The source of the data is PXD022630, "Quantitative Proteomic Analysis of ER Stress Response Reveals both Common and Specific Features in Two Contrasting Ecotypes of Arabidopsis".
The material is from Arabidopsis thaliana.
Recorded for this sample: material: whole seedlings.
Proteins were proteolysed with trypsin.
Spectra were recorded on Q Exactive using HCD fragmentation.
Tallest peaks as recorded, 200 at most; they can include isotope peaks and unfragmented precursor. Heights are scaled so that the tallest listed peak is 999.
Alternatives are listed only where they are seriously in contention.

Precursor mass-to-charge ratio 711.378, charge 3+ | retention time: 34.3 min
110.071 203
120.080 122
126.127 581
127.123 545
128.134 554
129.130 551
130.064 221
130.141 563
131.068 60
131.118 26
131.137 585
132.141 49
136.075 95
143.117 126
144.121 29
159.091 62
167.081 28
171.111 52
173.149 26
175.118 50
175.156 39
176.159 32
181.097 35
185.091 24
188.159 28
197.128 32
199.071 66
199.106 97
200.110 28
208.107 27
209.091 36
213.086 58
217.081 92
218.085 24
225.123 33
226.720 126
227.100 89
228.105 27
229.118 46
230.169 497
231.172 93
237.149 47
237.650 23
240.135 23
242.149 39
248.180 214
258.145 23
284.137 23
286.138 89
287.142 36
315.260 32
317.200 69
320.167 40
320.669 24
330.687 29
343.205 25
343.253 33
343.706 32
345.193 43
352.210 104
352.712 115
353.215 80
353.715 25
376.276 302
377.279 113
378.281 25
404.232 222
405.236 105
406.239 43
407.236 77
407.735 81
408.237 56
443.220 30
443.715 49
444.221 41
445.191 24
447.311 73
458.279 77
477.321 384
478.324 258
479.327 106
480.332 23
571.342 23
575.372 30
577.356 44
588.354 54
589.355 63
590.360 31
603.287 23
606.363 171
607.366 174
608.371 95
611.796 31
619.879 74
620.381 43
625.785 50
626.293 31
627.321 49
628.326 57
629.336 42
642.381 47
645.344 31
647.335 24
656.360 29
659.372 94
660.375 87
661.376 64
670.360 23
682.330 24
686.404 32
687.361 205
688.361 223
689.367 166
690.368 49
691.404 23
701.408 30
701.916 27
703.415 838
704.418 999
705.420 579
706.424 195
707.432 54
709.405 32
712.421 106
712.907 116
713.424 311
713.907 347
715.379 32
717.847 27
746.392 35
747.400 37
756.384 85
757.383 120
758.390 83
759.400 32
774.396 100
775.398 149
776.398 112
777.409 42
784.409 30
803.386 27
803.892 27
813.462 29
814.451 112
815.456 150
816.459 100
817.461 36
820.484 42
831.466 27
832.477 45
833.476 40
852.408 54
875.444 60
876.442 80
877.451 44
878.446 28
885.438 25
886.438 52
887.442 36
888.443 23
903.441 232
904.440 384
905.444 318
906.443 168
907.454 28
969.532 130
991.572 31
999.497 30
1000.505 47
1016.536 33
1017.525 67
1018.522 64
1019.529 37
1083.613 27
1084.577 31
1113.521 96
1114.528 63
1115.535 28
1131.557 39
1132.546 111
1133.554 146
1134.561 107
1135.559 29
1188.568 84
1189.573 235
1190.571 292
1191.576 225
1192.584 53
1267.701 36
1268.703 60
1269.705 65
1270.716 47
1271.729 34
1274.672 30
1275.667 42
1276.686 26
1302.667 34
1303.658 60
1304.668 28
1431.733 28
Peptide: [TMT6plex]-SSPWSELDGLQPETK[TMT6plex]
ID confidence: 0.99
Modifications: a TMT 6/10/11-plex tag on the N-terminus and a TMT 6/10/11-plex tag on K15 | Chemical formula: C89[13C]8H152N20[15N]2O31 | Calculated mass: 2131.1203 Da | Backbone bonds with an ion: 13 of 14 | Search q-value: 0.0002 | Order not shown by the fragments: P3-W4
Labelled peaks: 126.127 -> reporter, 127.123 -> reporter, 128.134 -> reporter, 129.130 -> reporter, 130.141 -> reporter, 131.137 -> reporter, 132.141 -> reporter 13C, 159.091 -> imm(W), 230.169 -> whole tag, 231.172 -> whole tag 13C, 286.138 -> LDG internal, 287.142 -> LDG internal 13C, 317.200 -> b1, 343.205 -> y4-H2O²⁺, 352.210 -> y4²⁺, 376.276 -> y1, 377.279 -> y1 13C, 378.281 -> y1 13C2, 404.232 -> b2, 405.236 -> b2 13C, 406.239 -> b2 13C2, 407.236 -> y5-H2O²⁺, 407.735 -> y5-NH3²⁺, 408.237 -> y5-NH3²⁺ 13C, 445.191 -> SELD internal, 477.321 -> y2, 478.324 -> y2 13C, 479.327 -> y2 13C2, 480.332 -> y2 13C3, 588.354 -> y3-H2O, 606.363 -> y3, 659.372 -> a4, 687.361 -> b4, 703.415 -> y4, 746.392 -> a5, 756.384 -> b5-H2O, 774.396 -> b5, 813.462 -> y5-H2O, 814.451 -> y5-NH3, 831.466 -> y5, 875.444 -> a6, 885.438 -> b6-H2O, 903.441 -> b6, 1016.536 -> b7, 1113.521 -> b8-H2O, 1114.528 -> b8-H2O 13C, 1115.535 -> b8-H2O 13C2, 1131.557 -> b8, 1188.568 -> b9